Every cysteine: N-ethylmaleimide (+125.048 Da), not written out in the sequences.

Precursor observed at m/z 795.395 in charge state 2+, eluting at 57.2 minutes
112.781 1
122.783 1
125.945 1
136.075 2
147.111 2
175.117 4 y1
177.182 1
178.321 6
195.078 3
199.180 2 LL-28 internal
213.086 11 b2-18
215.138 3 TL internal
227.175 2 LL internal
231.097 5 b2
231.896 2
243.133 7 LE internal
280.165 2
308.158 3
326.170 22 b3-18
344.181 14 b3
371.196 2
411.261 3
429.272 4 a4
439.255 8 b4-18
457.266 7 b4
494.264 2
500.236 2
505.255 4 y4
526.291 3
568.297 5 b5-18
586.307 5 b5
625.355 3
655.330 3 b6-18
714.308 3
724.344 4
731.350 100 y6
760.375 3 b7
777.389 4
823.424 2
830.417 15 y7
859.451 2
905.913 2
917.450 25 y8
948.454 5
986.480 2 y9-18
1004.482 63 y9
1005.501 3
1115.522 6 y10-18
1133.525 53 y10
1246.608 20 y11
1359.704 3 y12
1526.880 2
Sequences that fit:
#1 ETLLESSVPEQAMR [99%]
Modified residues: none
Formula: C66H112N18O25S
Calculated monoisotopic mass: 1588.7767 Da
Intensity explained: 85%
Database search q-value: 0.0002
Measured neutral mass: 1588.775 Da

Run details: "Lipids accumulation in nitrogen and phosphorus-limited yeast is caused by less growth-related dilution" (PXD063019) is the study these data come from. The study covers Yarrowia lipolytica and Rhodotorula toruloides. Experimental condition: strain: IFO0880; material: cells; method: label-free data-dependent acquisition, Orbitrap Fusion Lumos. The enzyme used for digestion was trypsin. Frag. method: HCD.